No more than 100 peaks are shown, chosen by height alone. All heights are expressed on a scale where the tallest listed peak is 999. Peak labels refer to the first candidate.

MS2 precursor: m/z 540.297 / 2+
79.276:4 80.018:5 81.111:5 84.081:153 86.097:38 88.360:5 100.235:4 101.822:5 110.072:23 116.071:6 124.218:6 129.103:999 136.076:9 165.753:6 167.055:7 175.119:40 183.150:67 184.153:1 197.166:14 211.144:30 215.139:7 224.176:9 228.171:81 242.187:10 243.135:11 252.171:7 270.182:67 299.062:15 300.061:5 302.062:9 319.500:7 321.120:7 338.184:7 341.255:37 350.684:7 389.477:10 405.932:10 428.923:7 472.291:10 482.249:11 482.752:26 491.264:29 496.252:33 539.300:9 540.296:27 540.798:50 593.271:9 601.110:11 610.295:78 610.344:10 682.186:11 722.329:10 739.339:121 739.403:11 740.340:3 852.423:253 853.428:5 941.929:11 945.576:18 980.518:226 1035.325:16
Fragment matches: y1 +R 175.119, y2 +Y 338.184, y4 +GT 496.252, y5 +N 610.295, y6 +E 739.339, y7 +L 852.423, y8 +K 980.518, b2 +VK 228.171, b3 +L 341.255, y5-NH3 593.271, y8-NH3(2+) 482.249, b2-NH3 211.144, precursor(2+) 540.296, imm(K-NH3) 84.081, imm(L/I) 86.097, imm(Y) 136.076, y6+i 740.340, y7+i 853.428
Likeliest peptide: VKLENGTYR, 0.99
Elemental formula: C47H78N14O15
Monoisotopic mass: 1078.5771 Da
Intensity explained: 43%
Backbone bonds with an ion: 7 of 8
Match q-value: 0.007
Protein: Chitin-binding protein CbpD (cbpD, Q9I589)
Protein positions: 165-173
Organism: Pseudomonas aeruginosa
Stretches of unproven order: G6-T7

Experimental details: Source species: Pseudomonas aeruginosa. The digestion used trypsin. Acquired on Q Exactive.